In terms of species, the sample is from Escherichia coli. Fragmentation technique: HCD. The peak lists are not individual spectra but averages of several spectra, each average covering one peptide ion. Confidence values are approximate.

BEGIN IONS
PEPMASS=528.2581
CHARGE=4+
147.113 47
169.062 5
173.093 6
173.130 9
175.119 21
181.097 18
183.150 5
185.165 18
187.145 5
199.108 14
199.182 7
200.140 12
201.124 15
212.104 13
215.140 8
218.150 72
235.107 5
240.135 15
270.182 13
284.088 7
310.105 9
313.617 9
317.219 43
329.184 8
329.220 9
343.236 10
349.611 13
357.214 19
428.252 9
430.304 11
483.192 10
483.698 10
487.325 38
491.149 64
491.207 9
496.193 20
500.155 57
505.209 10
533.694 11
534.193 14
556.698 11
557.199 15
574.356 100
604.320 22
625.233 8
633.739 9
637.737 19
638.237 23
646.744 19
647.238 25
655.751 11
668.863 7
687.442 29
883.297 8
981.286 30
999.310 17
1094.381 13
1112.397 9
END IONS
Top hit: EGDPNDFADIPTLLSGLVAK, carrying a potassium ion in place of a proton (+37.956 Da) at an undetermined site (90%)
Source protein: Putative carboxymethylenebutenolidase (ysgA, P56262) | Location: 95-114 | Species: Escherichia coli
Annotated peaks:
147.113  y1
218.150  y2
317.219  y3
430.304  y4
487.325  y5
574.356  y6
687.442  y7
999.310  b9
1112.397  b10
200.140  y2-H2O
201.124  y2-NH3
169.062  b2-H2O
284.088  b3-H2O
1094.381  b10-H2O
181.097  internal PT-H2O
187.145  internal TL-CO
199.108  internal PT
212.104  internal PN
215.140  internal TL
270.182  internal GLV
357.214  internal SGLV